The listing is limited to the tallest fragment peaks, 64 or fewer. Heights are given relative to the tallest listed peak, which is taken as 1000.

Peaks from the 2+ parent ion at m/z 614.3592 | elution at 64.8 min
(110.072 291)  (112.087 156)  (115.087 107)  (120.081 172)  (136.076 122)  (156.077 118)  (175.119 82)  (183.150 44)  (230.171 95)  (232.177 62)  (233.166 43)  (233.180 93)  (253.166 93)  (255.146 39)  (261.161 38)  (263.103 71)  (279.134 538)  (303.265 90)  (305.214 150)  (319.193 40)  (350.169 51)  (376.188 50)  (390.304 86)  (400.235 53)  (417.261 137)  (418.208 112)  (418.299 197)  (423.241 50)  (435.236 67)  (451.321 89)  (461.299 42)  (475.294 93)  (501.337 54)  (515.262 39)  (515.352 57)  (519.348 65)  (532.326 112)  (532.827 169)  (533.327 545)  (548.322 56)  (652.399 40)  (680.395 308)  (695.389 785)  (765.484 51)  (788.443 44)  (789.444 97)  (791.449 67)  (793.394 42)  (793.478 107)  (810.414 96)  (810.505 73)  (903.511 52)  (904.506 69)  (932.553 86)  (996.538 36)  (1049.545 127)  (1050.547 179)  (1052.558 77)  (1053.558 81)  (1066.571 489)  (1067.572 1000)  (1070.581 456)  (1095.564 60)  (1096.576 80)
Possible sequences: none found
Measured neutral mass: 1226.704 Da

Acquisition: Sample: Homo sapiens. Sample conditions: material: cells; health: childhood B cell precursor acute lymphoblastic leukemia; extract: soluble protein after heat treatment; fraction: 55. Proteolysis: trypsin. The instrument was Q Exactive HF, and the fragmentation method was HCD.